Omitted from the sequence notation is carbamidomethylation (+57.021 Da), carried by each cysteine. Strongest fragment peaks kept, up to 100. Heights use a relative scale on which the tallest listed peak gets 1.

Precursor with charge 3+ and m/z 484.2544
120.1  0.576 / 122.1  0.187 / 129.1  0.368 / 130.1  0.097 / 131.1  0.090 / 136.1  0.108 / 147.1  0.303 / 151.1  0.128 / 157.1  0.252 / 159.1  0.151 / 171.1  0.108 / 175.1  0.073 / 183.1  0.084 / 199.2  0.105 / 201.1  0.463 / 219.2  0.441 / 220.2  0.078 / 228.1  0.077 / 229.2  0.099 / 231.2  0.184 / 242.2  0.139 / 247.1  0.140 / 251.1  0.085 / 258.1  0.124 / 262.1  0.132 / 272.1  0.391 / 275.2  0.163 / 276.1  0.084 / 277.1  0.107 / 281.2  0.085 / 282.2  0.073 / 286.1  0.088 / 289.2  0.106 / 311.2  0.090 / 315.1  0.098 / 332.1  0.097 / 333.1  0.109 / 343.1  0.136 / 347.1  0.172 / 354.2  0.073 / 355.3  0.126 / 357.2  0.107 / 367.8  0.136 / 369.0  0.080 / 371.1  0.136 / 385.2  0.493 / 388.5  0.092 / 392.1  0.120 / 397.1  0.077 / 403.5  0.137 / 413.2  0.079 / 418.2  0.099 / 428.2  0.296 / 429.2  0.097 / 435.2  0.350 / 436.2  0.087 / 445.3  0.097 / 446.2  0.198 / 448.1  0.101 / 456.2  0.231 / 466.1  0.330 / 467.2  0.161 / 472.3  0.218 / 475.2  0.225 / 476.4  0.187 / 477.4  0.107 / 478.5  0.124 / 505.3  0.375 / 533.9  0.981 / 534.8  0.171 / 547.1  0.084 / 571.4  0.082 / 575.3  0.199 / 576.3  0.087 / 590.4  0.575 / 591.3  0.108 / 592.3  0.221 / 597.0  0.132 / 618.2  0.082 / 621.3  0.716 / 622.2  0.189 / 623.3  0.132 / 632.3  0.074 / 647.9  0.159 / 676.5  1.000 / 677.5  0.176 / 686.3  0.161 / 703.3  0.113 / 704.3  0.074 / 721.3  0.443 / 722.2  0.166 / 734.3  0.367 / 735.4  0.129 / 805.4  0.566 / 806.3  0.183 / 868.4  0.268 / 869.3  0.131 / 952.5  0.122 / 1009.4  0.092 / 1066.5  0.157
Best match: VGDIGGFAIWCKK [0.99]
Modified residues: only the fixed ones | Share of listed intensity explained: 48% | Precursor neutral mass: 1449.741 Da | Residues the ladder does not order: none
Marked peaks: y1 +K at 147.1; y2 +K at 275.2; y3 +C at 435.2; y4 +W at 621.3; y5 +I at 734.3; y5(2+) at 367.8; y6 +A at 805.4; y7 +F at 952.5; y8 +G at 1009.4; y8(2+) at 505.3; y9 +G at 1066.5; y9(2+) at 533.9; y10(2+) +I at 590.4; y11(2+) +D at 647.9; y12(2+) +G at 676.5; b2 +VG at 157.1; b3 +D at 272.1; b4 +I at 385.2; y2-NH3 at 258.1; y3-NH3 at 418.2; a4 at 357.2; a2 or y1-H2O at 129.1; precursor-H2O(3+) at 478.5; imm(F) at 120.1; imm(W) at 159.1; y3 M+1 at 436.2; y4 M+1 at 622.2; y5 M+1 at 735.4; y6 M+1 at 806.3

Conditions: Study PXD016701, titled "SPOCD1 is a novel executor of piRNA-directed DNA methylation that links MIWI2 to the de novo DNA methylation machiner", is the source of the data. The sample material stems from Mus musculus. Recorded for this sample: material: foetal testis; time: embryonic day 16.5; genotype: Spocd1 HA-tagged (Spocd1HA/+); treatment: benzonase; extract: anti-HA immunoprecipitation. The protease here was trypsin. Setup: Orbitrap Fusion Lumos, HCD. Fragment tolerance: 0.5 m/z.